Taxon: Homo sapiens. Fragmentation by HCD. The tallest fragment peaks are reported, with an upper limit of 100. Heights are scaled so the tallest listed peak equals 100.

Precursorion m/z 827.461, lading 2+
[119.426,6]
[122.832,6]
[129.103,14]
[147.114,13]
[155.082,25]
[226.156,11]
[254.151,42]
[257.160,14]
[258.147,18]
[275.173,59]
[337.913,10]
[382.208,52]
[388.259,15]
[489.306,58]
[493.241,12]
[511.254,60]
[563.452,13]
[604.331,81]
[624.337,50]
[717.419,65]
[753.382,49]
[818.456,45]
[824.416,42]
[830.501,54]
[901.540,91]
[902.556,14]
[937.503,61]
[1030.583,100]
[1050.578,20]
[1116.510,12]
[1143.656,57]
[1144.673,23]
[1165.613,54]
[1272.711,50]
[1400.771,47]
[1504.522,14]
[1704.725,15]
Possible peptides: {"PGVQELEALIDTIQK": "confident, 99%"}
Modified residues: none
Molecular formula: C73H124N18O25
Calculated monoisotopic mass: 1652.8985 Da
Matched intensity: 86%
Backbone bonds with an ion: 13 of 14
Stretches of unproven order: P1-G2
Peak identities: y1 = 147.114 | y2 = 275.173 | y3 = 388.259 | y4 = 489.306 | y5 = 604.331 | y6 = 717.419 | y7 = 830.501 | y8 = 901.540 | y9 = 1030.583 | y11 = 1272.711 | y12 = 1400.771 | b2 = 155.082 | b3 = 254.151 | b4 = 382.208 | b5 = 511.254 | b6 = 624.337 | b7 = 753.382 | b8 = 824.416 | b9 = 937.503 | b11 = 1165.613 | y1-H2O = 129.103 | y2-H2O = 257.160 | y2-NH3 = 258.147 | b5-H2O = 493.241 | a3 = 226.156 | precursor-H2O(2+) = 818.456